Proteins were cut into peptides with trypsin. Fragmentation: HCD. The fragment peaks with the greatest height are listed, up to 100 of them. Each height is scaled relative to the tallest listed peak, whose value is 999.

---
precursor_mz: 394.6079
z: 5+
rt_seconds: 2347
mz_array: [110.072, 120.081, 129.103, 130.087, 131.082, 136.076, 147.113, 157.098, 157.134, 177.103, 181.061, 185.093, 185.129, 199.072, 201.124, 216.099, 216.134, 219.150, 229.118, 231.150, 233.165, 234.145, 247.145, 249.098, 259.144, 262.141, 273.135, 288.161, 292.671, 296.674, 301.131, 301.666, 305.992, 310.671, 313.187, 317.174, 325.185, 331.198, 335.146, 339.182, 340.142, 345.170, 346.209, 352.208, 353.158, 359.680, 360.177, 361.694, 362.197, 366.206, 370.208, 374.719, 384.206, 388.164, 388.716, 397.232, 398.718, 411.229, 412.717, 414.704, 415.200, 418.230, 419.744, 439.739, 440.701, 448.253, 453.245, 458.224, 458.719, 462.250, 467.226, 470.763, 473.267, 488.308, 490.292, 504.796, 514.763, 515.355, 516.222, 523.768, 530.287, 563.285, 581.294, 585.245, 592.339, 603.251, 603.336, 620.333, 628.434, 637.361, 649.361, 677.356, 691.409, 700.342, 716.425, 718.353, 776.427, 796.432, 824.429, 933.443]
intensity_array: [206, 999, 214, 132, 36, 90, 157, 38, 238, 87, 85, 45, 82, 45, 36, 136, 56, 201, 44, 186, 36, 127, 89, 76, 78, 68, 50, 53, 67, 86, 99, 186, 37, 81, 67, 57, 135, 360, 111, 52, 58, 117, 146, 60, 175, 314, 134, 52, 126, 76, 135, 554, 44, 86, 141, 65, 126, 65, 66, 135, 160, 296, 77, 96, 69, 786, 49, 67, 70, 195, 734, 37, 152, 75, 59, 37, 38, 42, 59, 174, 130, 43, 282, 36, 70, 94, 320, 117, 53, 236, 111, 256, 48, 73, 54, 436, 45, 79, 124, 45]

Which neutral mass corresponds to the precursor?
Using (m/z − 1.00728) × 5, the mass is 1968.003 Da.

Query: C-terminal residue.
Lysine, written K.

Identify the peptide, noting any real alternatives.
1) RGMKFVGFISQHYSPSK (probable)

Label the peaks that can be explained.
{"immonium F": 120.081, "y8++": 467.226, "y6+": 718.353, "y3+": 331.198, "y6++": 359.680, "y4+": 418.230, "y5+": 581.294, "y1-H2O+": 129.103, "immonium H": 110.072, "internal-FV-CO": 219.150, "b8++": 462.250, "b5-H2O++": 301.666, "internal-SQH": 353.158, "y9++": 523.768, "y7-NH3++": 415.200, "y1+": 147.113, "b4+": 473.267, "b7++": 388.716, "internal-SQ": 216.099, "y7-H2O++": 414.704, "y1-NH3+": 130.087, "y2+": 234.145, "b5+": 620.333, "b3+": 345.170, "internal-SQH-H2O": 335.146, "internal-HY": 301.131, "immonium Y": 136.076, "internal-FV": 247.145, "internal-HYS": 388.164, "b5++": 310.671, "y6-H2O+": 700.342, "a5+": 592.339, "y8-H2O++": 458.224, "y3-H2O+": 313.187, "internal-SQHY": 516.222, "a3+": 317.174, "y2-H2O+": 216.134, "internal-HY-CO": 273.135, "b8-H2O++": 453.245, "internal-SP": 185.093, "y8+": 933.443, "b7+": 776.427, "y5-H2O+": 563.285, "y3-H2O++": 157.098, "y9-H2O++": 514.763, "internal-IS": 201.124}

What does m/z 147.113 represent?
The annotation at m/z 147.113 is y1+, which stands for the last residue (K), charge 1+.

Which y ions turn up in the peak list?
y1, y2, y3, y4, y5, y6, y8 and y9.